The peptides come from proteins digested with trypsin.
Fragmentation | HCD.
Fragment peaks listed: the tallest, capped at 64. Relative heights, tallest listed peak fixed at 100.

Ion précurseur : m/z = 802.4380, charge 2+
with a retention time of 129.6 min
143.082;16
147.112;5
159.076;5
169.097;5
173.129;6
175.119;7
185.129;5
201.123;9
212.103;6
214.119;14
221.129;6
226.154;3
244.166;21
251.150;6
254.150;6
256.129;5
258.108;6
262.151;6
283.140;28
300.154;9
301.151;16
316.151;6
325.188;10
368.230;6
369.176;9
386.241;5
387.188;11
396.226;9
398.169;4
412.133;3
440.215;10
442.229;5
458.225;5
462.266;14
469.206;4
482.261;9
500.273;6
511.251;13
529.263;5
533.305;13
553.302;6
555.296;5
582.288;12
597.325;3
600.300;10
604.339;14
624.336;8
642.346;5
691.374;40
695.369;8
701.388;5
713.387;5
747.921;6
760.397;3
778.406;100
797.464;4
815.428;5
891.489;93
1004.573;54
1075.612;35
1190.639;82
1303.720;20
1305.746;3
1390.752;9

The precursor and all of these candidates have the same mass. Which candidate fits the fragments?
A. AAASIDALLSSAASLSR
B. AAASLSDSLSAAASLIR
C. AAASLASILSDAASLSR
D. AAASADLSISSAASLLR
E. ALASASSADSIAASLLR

Choose A, AAASIDALLSSAASLSR. b and y ions matched in the spectrum: 19 for A, 7 for B, 11 for C, 8 for D and 3 for E.

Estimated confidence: almost certain
Fragment ions: 143.082 [b2] | 159.076 [int AS] | 173.129 [int SI-CO] | 175.119 [y1] | 185.129 [int AL] | 201.123 [int SI] | 214.119 [b3] | 262.151 [y2] | 283.140 [b4-H2O] | 300.154 [int IDA] | 301.151 [b4] | 316.151 [int SID] | 387.188 [int ASID] | 396.226 [b5-H2O] | 462.266 [y4] | 511.251 [b6-H2O] | 529.263 [b6] | 533.305 [y5] | 582.288 [b7-H2O] | 600.300 [b7] | 604.339 [y6] | 691.374 [y7] | 695.369 [b8-H2O] | 713.387 [b8] | 760.397 [y8-H2O] | 778.406 [y8] | 891.489 [y9] | 1004.573 [y10] | 1075.612 [y11] | 1190.639 [y12] | 1303.720 [y13] | 1390.752 [y14]